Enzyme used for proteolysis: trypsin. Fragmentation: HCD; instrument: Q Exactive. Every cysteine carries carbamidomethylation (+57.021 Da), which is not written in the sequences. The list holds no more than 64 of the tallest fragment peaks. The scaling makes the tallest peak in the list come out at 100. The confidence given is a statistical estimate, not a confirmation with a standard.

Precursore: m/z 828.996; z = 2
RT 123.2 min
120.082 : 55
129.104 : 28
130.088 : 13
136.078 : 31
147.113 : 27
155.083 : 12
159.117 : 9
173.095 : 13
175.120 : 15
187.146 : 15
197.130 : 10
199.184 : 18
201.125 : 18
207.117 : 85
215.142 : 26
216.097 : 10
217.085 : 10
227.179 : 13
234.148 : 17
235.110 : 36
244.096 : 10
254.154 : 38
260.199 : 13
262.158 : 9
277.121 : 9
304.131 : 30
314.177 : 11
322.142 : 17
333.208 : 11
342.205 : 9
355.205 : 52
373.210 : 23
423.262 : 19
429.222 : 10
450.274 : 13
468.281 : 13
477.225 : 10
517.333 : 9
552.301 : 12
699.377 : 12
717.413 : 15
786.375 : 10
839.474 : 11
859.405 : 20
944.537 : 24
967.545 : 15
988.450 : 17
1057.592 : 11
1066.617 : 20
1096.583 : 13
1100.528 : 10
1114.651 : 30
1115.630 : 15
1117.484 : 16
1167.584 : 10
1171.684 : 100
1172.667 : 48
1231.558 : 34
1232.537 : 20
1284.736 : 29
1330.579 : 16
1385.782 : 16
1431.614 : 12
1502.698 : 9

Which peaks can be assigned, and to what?
147.113: y1, 234.148: y2, 333.208: y3, 517.333: y5, 717.413: y7, 944.537: y9, 1114.651: y11, 1171.684: y12, 1284.736: y13, 1385.782: y14, 173.095: b2, 373.210: b4, 129.104: y1-H2O, 130.088: y1-NH3, 155.083: b2-H2O, 254.154: b3-H2O, 468.281: b5-H2O

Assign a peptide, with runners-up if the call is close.
ATVTIGGINIAEALVSK
Assignment confidence: high
Lower-ranked matches: none found